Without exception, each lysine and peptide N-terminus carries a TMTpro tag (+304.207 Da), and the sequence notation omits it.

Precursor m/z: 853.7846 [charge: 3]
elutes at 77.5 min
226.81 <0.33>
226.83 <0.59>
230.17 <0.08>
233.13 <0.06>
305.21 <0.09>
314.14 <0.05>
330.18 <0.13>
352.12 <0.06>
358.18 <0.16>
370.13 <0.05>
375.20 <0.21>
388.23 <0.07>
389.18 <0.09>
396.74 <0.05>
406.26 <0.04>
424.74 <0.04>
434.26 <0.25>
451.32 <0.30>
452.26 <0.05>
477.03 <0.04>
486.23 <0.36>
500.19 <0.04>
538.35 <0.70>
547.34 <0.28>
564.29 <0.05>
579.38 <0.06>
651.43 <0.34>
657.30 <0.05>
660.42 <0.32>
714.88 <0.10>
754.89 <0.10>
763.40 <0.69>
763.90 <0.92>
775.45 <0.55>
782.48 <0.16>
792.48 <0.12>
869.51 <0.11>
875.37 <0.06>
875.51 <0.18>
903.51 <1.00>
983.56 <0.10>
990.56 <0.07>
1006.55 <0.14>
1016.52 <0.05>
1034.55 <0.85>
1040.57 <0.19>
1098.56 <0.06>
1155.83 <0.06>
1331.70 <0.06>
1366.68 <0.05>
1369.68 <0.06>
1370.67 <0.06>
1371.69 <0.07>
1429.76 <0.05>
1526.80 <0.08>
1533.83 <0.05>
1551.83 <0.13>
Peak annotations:
451.32: y1
538.35: y2
651.43: y3
782.48: y4
869.51: y5
983.56: y7
1040.57: y8
1331.70: y10
714.88: y11^2
763.40: y12^2
434.26: b1
547.34: b2
660.42: b3
775.45: b4
903.51: b5
1034.55: b6
754.89: y12-NH3^2
406.26: a1
875.51: a5
1006.55: a6
358.18: int PPY
389.18: int PYQ
486.23: int PPYQ
305.21: cleaved tag
763.90: y12^2 13C
Sequence: EILDQMPPYQGGGSMISK
Est. probability: 0.99
Lower-ranked matches: none close
Mass error: -2.0 ppm | Intensity explained: 73% | Backbone bonds with an ion: 15 of 17 | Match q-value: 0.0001 | Protein: Cysteine desulfurase (csdB, Q6MRA3) | Location: 244-261 | Taxon: Bdellovibrio bacteriovorus

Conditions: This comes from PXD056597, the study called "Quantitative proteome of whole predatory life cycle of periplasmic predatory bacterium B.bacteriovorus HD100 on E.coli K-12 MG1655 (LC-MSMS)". Organism: Bdellovibrio bacteriovorus HD100. Sample conditions: strain: HD100 and K-12 MG1655; material: cell pellet; genotype: wild type; medium: Ca/HEPES buffer. Peptides were produced with trypsin as the protease. Data acquired on Orbitrap Fusion Lumos.